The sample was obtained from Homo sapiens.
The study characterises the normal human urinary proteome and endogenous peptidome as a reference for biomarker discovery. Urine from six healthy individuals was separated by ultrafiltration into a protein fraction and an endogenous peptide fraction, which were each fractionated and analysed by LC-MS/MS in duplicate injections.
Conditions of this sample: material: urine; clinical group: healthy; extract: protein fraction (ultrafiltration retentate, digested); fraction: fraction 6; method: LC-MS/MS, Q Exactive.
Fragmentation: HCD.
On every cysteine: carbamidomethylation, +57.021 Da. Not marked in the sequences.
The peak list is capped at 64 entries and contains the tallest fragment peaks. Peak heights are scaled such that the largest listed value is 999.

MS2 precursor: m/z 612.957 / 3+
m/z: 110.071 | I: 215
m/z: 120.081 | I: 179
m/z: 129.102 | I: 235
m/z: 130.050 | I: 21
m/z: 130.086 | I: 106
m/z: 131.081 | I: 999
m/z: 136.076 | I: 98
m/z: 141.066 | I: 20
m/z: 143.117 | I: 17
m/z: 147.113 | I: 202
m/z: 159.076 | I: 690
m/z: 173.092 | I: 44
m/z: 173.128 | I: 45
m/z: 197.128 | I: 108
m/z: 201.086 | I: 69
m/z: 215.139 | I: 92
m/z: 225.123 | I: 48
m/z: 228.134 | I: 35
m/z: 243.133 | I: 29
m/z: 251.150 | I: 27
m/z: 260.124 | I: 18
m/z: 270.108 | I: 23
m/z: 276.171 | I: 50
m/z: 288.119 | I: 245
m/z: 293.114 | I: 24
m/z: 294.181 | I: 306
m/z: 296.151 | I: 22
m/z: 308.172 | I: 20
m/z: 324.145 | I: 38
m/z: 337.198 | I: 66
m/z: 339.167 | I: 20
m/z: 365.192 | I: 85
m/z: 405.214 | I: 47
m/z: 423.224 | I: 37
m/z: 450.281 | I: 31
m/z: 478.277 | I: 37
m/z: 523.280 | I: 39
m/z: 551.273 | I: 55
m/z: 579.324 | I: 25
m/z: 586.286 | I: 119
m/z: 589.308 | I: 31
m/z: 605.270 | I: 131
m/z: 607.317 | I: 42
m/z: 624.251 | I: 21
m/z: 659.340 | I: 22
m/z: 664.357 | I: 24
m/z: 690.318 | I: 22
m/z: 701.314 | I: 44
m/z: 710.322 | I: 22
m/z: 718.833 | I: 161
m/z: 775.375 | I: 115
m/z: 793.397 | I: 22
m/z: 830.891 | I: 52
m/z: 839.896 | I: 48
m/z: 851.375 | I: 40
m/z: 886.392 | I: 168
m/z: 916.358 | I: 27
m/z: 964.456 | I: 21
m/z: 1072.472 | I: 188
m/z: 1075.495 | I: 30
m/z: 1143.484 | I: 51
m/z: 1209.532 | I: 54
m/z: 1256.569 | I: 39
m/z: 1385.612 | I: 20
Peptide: SAELGGLHWGQDYEFK - 0.99
PTMs: none
Calculated monoisotopic mass: 1835.8479 Da
Observed mass: 1835.849 Da
Residues the ladder does not order: S1-A2, G6-L7, G10-Q11
Peak identities:
- immonium H, 110.071
- immonium F, 120.081
- y1-H2O, 129.102
- y1-NH3, 130.086
- a2, 131.081
- immonium Y, 136.076
- b2-H2O, 141.066
- y1, 147.113
- b2, 159.076
- int(AE-CO), 173.092
- int(AE), 201.086
- int(EL-CO), 215.139
- int(EL-H2O), 225.123
- int(LGG), 228.134
- int(EL), 243.133
- int(LH), 251.150
- a3, 260.124
- b3-H2O, 270.108
- y2-H2O, 276.171
- b3, 288.119
- int(YE), 293.114
- y2, 294.181
- int(HW-CO), 296.151
- int(GLH), 308.172
- int(HW), 324.145
- int(GGLH), 365.192
- y3-H2O, 405.214
- y3, 423.224
- y4, 586.286
- y9²⁺, 605.270
- y11²⁺, 690.318
- y5, 701.314
- y12-NH3²⁺, 710.322
- y12²⁺, 718.833
- y13²⁺, 775.375
- y14-H2O²⁺, 830.891
- y14²⁺, 839.896
- y7, 886.392
- y8, 1072.472
- y9, 1209.532